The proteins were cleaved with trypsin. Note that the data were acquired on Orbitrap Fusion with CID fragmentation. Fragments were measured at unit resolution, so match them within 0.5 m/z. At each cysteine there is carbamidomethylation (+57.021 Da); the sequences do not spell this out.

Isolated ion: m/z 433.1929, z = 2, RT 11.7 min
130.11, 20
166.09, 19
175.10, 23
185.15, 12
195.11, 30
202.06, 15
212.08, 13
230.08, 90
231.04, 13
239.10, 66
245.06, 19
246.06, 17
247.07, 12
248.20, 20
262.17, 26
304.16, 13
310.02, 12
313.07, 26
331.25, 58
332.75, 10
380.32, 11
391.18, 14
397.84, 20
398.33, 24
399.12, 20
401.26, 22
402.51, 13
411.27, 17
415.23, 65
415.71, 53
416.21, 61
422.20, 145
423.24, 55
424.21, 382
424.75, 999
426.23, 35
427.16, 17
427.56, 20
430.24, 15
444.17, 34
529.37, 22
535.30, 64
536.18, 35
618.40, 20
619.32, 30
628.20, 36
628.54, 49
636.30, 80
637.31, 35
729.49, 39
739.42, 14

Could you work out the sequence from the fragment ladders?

In neutral form, the 2+ precursor at m/z 433.1929 has a mass of 864.371 Da.

y ions read from the C-terminal end; the starting point is water plus a proton (19.018):
y1 175.10: +156.08 = R
y2 262.17: +87.07 = S
y3 422.20: +160.03 = C(+57.02)
y4 535.30: +113.10 = L/I
y5 636.30: +101.00 = T
Gap between the last y ion and the whole peptide (MH+): 229.08 = possibly D + N, or K/Q + T (order not shown)

b ladder (N-terminus first), start = proton (1.007):
b2 230.08: +229.07 = possibly D + N, or K/Q + T (order not shown)
b3 331.25: +101.17 = T
b4 444.17: +112.92 = L/I
Gap between the last b ion and the whole peptide (MH+, less water): 403.20 = a stretch that the mass alone does not identify

The steps fix {229.07}TLCSR, where a mass stands for residues that they leave open. L stands for leucine or isoleucine, which have the same mass.

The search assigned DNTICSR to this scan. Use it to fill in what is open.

229.07 Da is DN, whose residues add up to 229.070.
Peptide mass: 864.376 Da (calculated).

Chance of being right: 99%
Fragment annotation: y1 175.10; b2 230.08; y2 262.17; b3-18 313.07; b3 331.25; y3 422.20; y3+i 423.24; p-18^2 424.21; b4-18 426.23; b4 444.17; y4 535.30; y5-18 618.40; y5-17 619.32; y5 636.30; y5+i 637.31